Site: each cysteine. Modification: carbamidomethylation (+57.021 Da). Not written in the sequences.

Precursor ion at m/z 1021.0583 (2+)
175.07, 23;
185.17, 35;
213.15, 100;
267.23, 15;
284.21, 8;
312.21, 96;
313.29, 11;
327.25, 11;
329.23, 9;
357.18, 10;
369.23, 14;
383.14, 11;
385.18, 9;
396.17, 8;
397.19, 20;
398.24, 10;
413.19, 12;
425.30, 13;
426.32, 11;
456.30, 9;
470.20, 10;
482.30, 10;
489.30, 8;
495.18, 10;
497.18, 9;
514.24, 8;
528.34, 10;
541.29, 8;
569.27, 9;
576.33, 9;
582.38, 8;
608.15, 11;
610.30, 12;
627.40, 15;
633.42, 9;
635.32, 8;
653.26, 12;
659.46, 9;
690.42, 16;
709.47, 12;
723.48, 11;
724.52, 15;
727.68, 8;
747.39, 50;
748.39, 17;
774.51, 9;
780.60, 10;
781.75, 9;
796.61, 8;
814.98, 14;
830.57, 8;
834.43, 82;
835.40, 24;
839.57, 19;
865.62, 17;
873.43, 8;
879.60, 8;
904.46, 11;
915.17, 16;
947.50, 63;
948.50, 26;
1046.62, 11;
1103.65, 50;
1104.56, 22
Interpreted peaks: 175.07 is y1 | 489.30 is y4 | 576.33 is y5 | 633.42 is y6 | 690.42 is y7 | 747.39 is y8 | 834.43 is y9 | 947.50 is y10 | 1046.62 is y11 | 1103.65 is y12 | 659.46 is y14(2+) | 780.60 is y17(2+) | 865.62 is y19(2+) | 915.17 is y20(2+) | 213.15 is b2 | 312.21 is b3 | 425.30 is b4 | 482.30 is b5 | 724.52 is b8 | 839.57 is b9 | 635.32 is b7-H2O | 185.17 is a2 | 284.21 is a3 | 748.39 is y8 iso1 | 835.40 is y9 iso1 | 948.50 is y10 iso1 | 1104.56 is y12 iso1
Possible identities:
#1 IVVIGGNADVGVLSGGGSSQVR [0.99]
Elemental formula: C86H149N27O30
Precursor mass error: +2.8 ppm
Explained intensity: 66%
Cleavages seen: 16 of 21
Residues the ladder does not order: I1-V2, G6-A8, S19-V21

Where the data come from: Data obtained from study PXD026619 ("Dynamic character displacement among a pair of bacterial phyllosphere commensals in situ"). Organisms in this study: Rhizobium sp. Leaf68 and Sphingomonas sp. Leaf257. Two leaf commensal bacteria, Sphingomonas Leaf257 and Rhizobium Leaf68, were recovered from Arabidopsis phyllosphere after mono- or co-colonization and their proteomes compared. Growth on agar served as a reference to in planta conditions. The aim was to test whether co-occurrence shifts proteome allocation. Peptides were generated by digestion with trypsin. Tandem mass spectra were obtained on Orbitrap Fusion by means of HCD fragmentation. Low-resolution MS/MS; allow 0.5 m/z on fragment masses.